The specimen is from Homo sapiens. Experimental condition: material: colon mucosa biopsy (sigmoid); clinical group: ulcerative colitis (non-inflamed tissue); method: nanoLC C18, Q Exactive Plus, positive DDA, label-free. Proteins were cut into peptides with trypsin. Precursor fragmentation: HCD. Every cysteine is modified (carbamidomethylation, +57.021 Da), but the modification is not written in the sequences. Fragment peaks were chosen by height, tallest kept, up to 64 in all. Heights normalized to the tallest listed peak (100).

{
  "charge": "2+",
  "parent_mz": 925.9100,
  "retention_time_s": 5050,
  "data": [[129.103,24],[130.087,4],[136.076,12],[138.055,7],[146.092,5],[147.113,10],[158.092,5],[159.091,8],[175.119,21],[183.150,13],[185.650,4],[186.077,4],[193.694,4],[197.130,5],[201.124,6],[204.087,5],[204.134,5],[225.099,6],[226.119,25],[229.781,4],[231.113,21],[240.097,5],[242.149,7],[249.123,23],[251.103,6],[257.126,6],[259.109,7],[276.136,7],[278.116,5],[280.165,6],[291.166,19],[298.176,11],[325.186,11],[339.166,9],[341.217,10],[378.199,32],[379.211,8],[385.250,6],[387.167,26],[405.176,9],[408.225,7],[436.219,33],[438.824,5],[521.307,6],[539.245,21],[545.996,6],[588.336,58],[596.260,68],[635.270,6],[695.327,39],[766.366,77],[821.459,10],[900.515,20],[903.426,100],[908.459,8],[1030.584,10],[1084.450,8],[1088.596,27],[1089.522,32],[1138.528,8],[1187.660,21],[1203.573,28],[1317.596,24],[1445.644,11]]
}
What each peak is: 175.12: y1 | 379.21: y3 | 539.25: y4 | 596.26: y5 | 695.33: y6 | 766.37: y7 | 903.43: y8 | 1089.52: y9 | 1317.60: y11 | 1445.64: y12 | 405.18: b3 | 1084.45: b8 | 158.09: y1-NH3 | 259.11: b2-H2O | 387.17: b3-H2O | 249.12: a2 | 257.13: internal QQ | 276.14: internal FQ | 159.09: Imm-W
Likeliest peptide: EFQQNNWHAVGCGFR as its M+1 isotope, 0.85
Modified residues: only the fixed ones; Elemental formula: C81H112N26O23S; Calculated monoisotopic mass: 1848.8114 Da; Intensity explained: 48%; Neutral mass: 1849.805 Da (M+1 peak); Order taken from the database: E1-Q3, G13-F14